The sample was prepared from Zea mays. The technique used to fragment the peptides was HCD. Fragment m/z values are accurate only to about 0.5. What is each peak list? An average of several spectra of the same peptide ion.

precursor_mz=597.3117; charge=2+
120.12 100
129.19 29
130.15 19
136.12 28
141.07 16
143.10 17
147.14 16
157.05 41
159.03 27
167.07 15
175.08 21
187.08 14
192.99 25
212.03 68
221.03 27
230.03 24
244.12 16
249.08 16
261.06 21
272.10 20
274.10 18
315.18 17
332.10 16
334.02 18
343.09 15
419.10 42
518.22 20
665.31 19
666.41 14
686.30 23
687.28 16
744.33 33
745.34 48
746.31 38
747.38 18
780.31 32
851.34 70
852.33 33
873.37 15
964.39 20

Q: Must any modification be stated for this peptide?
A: Nope.

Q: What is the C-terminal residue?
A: Lysine, symbol K.

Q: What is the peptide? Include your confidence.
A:
#1 ASAIADFVSANK, firm, 99%

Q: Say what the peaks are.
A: [(147.14, "y1"), (261.06, "y2"), (332.10, "y3"), (419.10, "y4"), (518.22, "y5"), (665.31, "y6"), (780.31, "y7"), (851.34, "y8"), (964.39, "y9"), (159.03, "b2"), (230.03, "b3"), (343.09, "b4"), (244.12, "y2-NH3"), (141.07, "b2-H2O"), (212.03, "b3-H2O"), (315.18, "a4 or y3-NH3"), (120.12, "imm(F)"), (852.33, "y8 13C")]

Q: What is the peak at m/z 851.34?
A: m/z: 851.34 | Ion: y8 | Description: the last 8 residues (ADFVSANK), charge 1+

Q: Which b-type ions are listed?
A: b2, b3 and b4.

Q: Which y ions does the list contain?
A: y1, y2, y3, y4, y5, y6, y7, y8 and y9.